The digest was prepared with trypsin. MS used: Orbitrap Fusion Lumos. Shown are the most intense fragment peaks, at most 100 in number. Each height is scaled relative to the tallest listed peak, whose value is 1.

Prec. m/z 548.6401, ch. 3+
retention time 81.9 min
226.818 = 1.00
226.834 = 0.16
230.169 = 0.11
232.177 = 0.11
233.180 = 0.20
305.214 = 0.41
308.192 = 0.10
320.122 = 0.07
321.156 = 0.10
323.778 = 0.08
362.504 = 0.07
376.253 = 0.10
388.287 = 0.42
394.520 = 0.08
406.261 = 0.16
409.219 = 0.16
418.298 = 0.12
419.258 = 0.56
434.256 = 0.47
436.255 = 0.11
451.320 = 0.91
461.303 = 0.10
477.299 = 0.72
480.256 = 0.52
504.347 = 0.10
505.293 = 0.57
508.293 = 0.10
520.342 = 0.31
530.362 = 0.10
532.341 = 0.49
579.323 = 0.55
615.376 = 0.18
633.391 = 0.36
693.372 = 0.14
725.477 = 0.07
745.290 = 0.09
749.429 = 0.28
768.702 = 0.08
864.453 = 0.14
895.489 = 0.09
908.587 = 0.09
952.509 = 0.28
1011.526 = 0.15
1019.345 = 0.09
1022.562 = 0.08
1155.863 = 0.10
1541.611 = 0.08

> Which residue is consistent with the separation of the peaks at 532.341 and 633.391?
They sit 101.050 apart, and that matches threonine (T) (residue mass 101.048).

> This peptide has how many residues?
It has 12 residues.

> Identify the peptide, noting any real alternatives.
1. [TMTpro]-NITFDGLVAAYR (secure, 99%)

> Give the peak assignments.
305.214 cleaved tag, 320.122 int(FDG), 321.156 y2-NH3, 409.219 y3, 419.258 b1, 480.256 y4, 504.347 a2, 532.341 b2, 579.323 y5, 615.376 b3-H2O, 633.391 b3, 749.429 y7, 864.453 y8, 895.489 b5, 952.509 b6, 1011.526 y9